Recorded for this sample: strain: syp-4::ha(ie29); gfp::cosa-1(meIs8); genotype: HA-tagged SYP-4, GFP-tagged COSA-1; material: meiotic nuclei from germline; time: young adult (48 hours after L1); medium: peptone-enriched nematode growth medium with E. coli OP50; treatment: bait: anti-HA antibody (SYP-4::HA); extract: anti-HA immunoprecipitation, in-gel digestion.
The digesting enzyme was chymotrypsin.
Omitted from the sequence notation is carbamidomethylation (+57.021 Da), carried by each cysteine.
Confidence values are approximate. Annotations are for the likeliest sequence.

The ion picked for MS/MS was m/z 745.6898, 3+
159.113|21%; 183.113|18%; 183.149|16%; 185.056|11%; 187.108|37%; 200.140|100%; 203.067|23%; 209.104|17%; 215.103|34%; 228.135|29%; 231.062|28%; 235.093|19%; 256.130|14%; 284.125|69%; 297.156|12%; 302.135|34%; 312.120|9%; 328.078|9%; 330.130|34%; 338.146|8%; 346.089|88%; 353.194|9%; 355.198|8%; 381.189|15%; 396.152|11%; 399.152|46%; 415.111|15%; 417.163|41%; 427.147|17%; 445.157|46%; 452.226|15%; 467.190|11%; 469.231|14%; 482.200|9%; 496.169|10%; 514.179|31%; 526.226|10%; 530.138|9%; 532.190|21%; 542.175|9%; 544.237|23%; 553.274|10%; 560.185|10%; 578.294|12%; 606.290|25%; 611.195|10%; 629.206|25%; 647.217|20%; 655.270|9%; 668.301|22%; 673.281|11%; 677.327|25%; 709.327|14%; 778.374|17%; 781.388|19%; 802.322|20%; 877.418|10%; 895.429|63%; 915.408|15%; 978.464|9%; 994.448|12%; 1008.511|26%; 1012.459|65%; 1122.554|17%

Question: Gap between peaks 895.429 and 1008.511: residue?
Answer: The match is leucine or isoleucine (L/I): gap 113.082, residue mass 113.084.

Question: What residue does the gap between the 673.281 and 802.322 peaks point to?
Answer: Observed difference: 129.041. Matching residue: glutamate (E). Residue mass: 129.043.

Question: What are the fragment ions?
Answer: 235.093 is y2 +SE, 544.237 is y5 +HAT, 673.281 is y6 +E, 802.322 is y7 +E, 915.408 is y8 +I, 1012.459 is y9 +P, 228.135 is b2 +NI, 895.429 is b9, 1008.511 is b10 +L, 1122.554 is b11 +N, 526.226 is y5-H2O, 655.270 is y6-H2O, 994.448 is y9-H2O, 297.156 is b3-H2O, 877.418 is b9-H2O, 200.140 is a2, 338.146 is EHA internal, 381.189 is SVGH internal, 396.152 is EEH internal, 467.190 is EEHA internal, 469.231 is PIEE internal, 606.290 is PIEEH internal, 677.327 is PIEEHA internal

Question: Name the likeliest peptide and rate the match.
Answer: NISVGHATDLNTPIEEHATSE
Match confidence: high